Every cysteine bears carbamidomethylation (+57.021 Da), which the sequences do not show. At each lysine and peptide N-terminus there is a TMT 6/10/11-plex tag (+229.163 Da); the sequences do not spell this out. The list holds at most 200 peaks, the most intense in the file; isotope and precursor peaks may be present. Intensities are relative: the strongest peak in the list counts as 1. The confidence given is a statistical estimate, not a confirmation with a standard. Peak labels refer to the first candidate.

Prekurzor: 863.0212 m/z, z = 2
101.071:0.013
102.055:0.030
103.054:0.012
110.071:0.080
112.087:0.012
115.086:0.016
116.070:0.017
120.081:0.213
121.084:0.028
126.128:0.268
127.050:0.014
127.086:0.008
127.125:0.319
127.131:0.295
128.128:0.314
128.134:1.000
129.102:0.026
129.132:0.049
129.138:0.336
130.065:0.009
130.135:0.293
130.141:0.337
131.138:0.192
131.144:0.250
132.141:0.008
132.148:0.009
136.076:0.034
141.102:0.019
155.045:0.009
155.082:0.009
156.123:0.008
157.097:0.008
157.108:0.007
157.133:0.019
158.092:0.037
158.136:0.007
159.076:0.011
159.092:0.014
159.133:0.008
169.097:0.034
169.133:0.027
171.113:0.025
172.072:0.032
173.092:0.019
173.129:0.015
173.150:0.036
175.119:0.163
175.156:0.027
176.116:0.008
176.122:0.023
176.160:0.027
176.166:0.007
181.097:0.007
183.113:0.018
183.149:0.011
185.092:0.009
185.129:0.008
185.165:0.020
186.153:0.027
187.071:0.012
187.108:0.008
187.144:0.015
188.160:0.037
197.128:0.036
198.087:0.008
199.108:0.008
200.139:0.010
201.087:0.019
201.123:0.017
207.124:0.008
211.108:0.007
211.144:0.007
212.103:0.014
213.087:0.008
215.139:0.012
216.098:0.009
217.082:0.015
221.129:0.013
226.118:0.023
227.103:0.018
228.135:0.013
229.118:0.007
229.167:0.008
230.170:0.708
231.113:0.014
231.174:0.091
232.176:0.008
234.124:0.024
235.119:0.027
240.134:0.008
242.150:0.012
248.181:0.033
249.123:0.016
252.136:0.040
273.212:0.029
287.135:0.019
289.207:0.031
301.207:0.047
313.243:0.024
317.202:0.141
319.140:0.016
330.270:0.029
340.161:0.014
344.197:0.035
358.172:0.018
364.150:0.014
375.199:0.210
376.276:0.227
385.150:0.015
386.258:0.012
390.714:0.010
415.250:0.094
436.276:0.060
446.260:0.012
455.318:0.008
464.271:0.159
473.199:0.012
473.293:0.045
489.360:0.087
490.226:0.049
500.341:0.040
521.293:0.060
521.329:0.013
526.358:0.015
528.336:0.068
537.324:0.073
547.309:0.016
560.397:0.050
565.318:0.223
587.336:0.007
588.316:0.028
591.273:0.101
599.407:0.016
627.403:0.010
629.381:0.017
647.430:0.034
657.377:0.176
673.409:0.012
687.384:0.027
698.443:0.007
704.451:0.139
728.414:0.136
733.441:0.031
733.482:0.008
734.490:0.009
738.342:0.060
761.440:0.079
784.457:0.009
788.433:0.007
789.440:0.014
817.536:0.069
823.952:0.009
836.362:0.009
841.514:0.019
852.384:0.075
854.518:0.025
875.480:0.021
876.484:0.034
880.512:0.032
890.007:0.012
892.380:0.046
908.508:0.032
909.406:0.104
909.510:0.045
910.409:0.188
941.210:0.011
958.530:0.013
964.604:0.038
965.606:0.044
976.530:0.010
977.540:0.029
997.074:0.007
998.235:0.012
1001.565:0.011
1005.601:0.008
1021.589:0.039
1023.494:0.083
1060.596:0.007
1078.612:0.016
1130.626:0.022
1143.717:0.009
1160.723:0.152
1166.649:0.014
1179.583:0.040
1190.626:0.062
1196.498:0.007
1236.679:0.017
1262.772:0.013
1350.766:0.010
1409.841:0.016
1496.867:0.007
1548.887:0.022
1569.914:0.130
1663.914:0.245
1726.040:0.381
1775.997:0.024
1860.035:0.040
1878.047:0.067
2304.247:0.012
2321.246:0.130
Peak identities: 376.276 [y1], 489.360 [y2], 560.397 [y3], 647.430 [y4], 704.451 [y5], 817.536 [y6], 964.604 [y7], 1160.723 [y9], 317.202 [b1], 464.271 [b2], 565.318 [b3], 761.440 [b5], 908.508 [b6], 1021.589 [b7], 1078.612 [b8], 1236.679 [b10], 446.260 [b2-H2O], 547.309 [b3-H2O], 1060.596 [b8-H2O], 289.207 [a1], 436.276 [a2], 537.324 [a3], 733.441 [a5], 880.512 [a6], 198.087 [internal GSA-H2O], 216.098 [internal GSA], 344.197 [internal PVF], 120.081 [Imm-F], 230.170 [whole tag], 126.128 [tag reporter], 127.125 [tag reporter], 127.131 [tag reporter], 128.128 [tag reporter], 128.134 [tag reporter], 129.132 [tag reporter], 129.138 [tag reporter], 130.135 [tag reporter], 130.141 [tag reporter], 131.138 [tag reporter], 131.144 [tag reporter], 121.084 [Imm-F 13C], 132.141 [tag reporter 13C], 132.148 [tag reporter 13C], 231.174 [whole tag 13C], 232.176 [whole tag 13C2], 965.606 [y7 13C]
ID: SFTPVFLGSALK
Reliability: 99%
Also possible: n/a
Mods: only the fixed ones
Molecular formula: C77[13C]8H135N15[15N]2O20
Calculated mass: 1724.0278 Da
Mass error: +0.0 ppm
Explained intensity: 57%
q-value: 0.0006
Protein match: Elongation factor G, mitochondrial (GFM1, Q96RP9)
Position in protein: 291-302
Measured neutral mass: 1724.028 Da

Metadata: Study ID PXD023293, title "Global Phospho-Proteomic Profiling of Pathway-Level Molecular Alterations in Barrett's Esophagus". Derived from Homo sapiens. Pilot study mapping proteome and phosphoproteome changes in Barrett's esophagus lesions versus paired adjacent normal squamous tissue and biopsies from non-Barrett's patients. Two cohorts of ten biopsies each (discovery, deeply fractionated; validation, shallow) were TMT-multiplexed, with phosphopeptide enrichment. Sample conditions: material: esophageal biopsy; multiplexed: Barrett's esophagus, paired adjacent normal and non-Barrett's control biopsies. Peptides were generated by digestion with trypsin. For these measurements the instrument was Q Exactive HF-X. Multiply charged fragments may be listed at their singly charged m/z, since the data were charge-deconvoluted.